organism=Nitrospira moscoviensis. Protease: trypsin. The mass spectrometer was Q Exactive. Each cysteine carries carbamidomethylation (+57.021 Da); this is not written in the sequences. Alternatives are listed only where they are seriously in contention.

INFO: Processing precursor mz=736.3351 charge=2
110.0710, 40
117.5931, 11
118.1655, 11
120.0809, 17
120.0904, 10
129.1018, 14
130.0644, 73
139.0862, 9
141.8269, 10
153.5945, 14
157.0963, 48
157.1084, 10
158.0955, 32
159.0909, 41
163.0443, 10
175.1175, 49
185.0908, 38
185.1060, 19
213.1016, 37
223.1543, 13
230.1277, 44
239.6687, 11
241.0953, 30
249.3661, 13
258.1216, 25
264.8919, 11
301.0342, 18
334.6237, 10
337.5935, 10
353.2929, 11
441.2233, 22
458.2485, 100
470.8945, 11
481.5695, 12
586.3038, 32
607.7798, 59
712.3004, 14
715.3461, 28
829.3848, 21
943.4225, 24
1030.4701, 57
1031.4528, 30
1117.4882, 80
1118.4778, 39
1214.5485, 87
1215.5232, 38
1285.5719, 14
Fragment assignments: 175.1175 -> y1 +R, 458.2485 -> y3 +PW, 586.3038 -> y4 +Q, 715.3461 -> y5 +E, 829.3848 -> y6 +N, 943.4225 -> y7 +N, 1030.4701 -> y8 +S, 1117.4882 -> y9 +S, 1214.5485 -> y10 +P, 607.7798 -> y10^2+, 1285.5719 -> y11 +A, 258.1216 -> b2 +WA, 157.1084 -> y1-18, 158.0955 -> y1-17, 441.2233 -> y3-17, 230.1277 -> a2, 157.0963 -> int(PS-28), 185.0908 -> int(PS), 159.0909 -> immonium W
Peptide: WAPSSNNEQPWR
Estimated confidence: firm
Elemental formula: C65H90N20O20 | Precursor mass error: -5.7 ppm | Cleavages seen: 10 of 11 | Residues whose order the peaks leave open: P10-W11